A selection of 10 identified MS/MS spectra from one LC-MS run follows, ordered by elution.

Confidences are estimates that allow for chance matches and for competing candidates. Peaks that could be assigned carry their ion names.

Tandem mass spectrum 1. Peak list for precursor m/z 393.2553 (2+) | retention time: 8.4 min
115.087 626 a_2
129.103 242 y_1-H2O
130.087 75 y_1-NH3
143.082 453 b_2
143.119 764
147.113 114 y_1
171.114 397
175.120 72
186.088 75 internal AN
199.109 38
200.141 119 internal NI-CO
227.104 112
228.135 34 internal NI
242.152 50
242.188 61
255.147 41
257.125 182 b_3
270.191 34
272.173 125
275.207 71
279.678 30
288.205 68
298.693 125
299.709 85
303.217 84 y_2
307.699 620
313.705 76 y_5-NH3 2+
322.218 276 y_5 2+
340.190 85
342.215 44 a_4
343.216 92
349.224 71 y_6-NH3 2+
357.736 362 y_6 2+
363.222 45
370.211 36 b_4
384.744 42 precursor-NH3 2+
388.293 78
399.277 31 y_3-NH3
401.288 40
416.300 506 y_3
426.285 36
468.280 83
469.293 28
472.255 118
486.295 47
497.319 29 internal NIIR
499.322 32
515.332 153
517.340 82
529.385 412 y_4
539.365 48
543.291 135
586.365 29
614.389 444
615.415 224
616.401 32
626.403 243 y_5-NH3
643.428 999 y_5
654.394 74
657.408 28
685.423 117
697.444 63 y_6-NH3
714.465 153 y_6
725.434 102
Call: AANIIRK
Confidence in the match: 99%
Other possibilities: none
Theoretical neutral mass: 784.4919 Da
Bond coverage: 6 of 6

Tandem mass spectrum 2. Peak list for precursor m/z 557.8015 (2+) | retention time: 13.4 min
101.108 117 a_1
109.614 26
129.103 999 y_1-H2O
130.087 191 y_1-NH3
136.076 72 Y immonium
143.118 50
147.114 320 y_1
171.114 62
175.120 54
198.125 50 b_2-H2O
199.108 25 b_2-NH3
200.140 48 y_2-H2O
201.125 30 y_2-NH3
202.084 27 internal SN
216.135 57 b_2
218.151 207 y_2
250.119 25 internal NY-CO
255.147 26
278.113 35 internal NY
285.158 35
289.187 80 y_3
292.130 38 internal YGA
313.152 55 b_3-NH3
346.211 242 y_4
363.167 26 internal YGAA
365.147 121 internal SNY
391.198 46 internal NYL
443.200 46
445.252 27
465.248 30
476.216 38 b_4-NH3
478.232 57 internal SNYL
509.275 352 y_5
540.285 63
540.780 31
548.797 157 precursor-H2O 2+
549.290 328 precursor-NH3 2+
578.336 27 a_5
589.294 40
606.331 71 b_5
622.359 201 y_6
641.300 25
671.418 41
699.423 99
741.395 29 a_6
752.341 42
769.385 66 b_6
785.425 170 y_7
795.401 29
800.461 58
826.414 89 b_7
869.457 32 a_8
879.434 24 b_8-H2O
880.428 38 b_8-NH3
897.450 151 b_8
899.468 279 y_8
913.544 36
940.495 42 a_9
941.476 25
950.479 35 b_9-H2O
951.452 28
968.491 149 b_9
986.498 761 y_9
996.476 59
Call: KSNYLYGAAK
Confidence in the match: 99%
Other possibilities: none
Theoretical neutral mass: 1113.5819 Da
Bond coverage: 9 of 9

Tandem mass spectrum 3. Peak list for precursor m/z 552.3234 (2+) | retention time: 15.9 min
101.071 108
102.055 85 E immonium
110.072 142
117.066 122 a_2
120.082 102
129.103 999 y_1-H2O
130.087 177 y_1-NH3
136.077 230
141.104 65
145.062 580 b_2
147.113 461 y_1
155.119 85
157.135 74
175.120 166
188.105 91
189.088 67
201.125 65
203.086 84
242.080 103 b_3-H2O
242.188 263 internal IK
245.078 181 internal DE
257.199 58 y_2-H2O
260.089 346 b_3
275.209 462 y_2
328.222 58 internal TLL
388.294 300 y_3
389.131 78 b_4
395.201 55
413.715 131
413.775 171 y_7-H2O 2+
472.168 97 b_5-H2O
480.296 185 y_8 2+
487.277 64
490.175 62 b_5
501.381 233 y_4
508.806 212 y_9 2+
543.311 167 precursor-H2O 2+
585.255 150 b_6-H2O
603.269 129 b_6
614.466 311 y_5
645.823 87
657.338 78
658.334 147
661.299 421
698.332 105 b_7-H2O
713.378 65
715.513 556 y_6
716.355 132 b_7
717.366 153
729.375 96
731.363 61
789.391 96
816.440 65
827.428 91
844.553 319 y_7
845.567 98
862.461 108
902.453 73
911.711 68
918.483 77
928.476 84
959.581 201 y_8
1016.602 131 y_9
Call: SGDETLLIKK
Confidence in the match: 99%
Other possibilities: none
Theoretical neutral mass: 1102.6234 Da
Bond coverage: 9 of 9

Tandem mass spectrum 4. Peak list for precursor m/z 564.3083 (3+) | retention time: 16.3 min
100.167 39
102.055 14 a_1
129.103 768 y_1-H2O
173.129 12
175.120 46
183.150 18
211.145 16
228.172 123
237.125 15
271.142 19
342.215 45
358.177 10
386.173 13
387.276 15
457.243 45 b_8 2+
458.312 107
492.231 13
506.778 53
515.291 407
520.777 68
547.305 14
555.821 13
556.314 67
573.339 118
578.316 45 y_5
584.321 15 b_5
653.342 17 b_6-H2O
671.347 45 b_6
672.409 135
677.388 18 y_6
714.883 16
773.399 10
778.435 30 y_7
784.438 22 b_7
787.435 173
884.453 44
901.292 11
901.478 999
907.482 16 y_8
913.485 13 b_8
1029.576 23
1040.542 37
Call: ERQGLSLETVSDKTK
Confidence in the match: 90%
Other possibilities: none
Theoretical neutral mass: 1689.8897 Da
Bond coverage: 6 of 14
Probable second peptide in the scan: VKNDVDALVR (2+), giving y_1 175.12, b_2 228.17, b_3 342.22, y_3 387.28, y_4 458.31, b_5 556.31, y_5 573.34, y_6 672.41, y_7 787.44, y_8 901.48, y_9 1029.58

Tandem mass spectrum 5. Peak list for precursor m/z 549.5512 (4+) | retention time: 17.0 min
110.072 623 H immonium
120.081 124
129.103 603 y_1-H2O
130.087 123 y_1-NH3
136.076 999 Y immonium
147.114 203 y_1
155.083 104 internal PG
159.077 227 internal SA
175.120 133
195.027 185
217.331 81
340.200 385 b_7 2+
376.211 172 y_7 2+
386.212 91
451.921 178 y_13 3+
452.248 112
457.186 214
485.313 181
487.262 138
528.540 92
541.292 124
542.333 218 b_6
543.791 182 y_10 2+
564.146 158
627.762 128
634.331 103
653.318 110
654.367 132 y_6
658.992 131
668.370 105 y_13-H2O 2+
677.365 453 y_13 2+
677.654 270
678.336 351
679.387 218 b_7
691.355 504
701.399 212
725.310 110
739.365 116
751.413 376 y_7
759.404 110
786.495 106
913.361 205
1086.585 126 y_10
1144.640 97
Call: KGVSAVHYPGLPTHPGHELAK
Confidence in the match: 90%
Other possibilities: none
Theoretical neutral mass: 2194.1647 Da
Bond coverage: 7 of 20

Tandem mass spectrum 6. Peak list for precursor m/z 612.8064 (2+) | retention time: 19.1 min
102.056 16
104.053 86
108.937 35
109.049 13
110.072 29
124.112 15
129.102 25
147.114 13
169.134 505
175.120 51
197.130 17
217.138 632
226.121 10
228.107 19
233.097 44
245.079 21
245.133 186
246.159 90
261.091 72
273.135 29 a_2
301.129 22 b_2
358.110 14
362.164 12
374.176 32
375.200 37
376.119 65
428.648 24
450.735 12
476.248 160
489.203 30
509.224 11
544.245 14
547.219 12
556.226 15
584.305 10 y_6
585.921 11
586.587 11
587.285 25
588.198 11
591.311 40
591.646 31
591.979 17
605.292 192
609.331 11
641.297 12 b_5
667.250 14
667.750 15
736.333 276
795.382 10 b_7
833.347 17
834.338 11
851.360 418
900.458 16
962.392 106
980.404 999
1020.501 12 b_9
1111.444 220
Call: NWKPDPGPQVS
Confidence in the match: 90%
Other possibilities: none
Theoretical neutral mass: 1223.5935 Da
Bond coverage: 4 of 10
Probable second peptide in the scan: LMEDMETEAR (2+), giving y_1 175.12, b_2 245.13, y_2 246.16, b_3 374.18, y_3 375.20, y_4 476.25, b_4 489.20, y_5 605.29, y_6 736.33, y_7 851.36, y_8 980.40, y_9 1111.44

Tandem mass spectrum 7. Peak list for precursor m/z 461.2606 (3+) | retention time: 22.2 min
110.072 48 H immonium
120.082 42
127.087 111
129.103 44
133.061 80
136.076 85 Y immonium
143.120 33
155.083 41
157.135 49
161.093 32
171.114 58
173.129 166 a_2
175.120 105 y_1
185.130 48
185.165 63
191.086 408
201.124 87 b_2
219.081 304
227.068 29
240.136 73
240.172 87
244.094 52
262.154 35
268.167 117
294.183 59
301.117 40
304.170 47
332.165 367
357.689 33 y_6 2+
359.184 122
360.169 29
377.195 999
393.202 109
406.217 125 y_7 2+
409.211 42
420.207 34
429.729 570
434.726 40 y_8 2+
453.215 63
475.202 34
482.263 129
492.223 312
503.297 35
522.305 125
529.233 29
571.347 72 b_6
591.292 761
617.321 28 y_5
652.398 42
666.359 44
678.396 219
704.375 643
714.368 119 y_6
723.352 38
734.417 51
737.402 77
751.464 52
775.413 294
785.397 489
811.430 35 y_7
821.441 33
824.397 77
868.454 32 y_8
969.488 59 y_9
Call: SIVLTGPPYAAHR
Confidence in the match: 90%
Other possibilities: none
Theoretical neutral mass: 1380.7514 Da
Bond coverage: 7 of 12

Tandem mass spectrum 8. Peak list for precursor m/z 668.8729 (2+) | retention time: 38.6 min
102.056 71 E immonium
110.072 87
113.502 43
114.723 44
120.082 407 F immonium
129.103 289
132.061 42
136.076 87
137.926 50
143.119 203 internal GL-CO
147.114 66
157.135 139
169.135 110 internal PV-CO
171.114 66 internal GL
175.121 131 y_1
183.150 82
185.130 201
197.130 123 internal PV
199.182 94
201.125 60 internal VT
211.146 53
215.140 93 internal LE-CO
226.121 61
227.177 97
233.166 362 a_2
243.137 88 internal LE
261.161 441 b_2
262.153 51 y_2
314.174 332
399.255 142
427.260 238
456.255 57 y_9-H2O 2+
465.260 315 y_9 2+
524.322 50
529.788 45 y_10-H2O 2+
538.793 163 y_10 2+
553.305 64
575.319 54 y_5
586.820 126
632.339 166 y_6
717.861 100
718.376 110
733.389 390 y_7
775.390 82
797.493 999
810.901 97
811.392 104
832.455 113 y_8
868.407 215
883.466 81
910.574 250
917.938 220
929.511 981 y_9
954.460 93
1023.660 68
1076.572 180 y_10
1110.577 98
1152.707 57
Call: LFFPVTGLEASR
Confidence in the match: 99%
Other possibilities: none
Theoretical neutral mass: 1335.7187 Da
Bond coverage: 8 of 11
Probable second peptide in the scan: ALEIIPVEVVVR (2+), giving b_2 185.13, b_3 314.17, b_4 427.26, y_7 797.49, y_8 910.57, y_9 1023.66, y_10 1152.71

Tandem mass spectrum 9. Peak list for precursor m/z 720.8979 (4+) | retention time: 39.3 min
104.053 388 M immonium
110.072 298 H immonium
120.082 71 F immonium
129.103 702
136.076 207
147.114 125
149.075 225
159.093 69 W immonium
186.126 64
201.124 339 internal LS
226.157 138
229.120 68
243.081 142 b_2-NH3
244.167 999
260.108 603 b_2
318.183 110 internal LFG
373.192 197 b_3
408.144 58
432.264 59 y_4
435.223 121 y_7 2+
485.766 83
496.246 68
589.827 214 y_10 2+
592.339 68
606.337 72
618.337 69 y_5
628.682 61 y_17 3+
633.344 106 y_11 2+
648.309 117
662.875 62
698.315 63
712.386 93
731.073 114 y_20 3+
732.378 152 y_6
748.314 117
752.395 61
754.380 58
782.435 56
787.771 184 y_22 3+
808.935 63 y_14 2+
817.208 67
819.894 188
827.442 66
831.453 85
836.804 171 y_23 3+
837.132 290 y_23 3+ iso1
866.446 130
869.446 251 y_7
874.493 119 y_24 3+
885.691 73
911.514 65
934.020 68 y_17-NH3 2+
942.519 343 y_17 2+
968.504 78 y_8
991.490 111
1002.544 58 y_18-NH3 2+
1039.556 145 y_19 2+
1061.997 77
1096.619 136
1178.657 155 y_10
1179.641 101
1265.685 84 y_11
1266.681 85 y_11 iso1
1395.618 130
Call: MQLFGIIGHPLGHTLSPLVHNWGISR
Confidence in the match: 99%
Other possibilities: none
Theoretical neutral mass: 2879.5381 Da
Bond coverage: 14 of 25

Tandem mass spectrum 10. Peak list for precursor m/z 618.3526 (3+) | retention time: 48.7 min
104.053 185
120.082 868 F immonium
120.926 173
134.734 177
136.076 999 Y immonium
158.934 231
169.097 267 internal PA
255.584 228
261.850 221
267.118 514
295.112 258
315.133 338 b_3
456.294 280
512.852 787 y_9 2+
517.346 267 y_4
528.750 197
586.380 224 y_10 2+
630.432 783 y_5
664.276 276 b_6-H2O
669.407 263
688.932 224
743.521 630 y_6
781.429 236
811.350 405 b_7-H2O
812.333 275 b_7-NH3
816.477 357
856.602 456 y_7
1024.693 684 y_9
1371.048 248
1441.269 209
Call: QDAYGFFPALILTLRK
Confidence in the match: 90%
Other possibilities: none
Theoretical neutral mass: 1852.0247 Da
Bond coverage: 7 of 15

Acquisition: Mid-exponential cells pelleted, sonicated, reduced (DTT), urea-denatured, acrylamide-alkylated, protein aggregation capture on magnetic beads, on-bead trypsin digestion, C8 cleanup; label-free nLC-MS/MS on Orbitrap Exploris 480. Recorded for this sample: material: cells; genotype: wild type; treatment: electron donor: methanol; dose: 20 mM; medium: sulfate basal medium with cobalt and vitamin B12; time: mid-exponential phase. The digesting enzyme was trypsin. Instrument: Orbitrap Exploris 480 (fragmentation by HCD).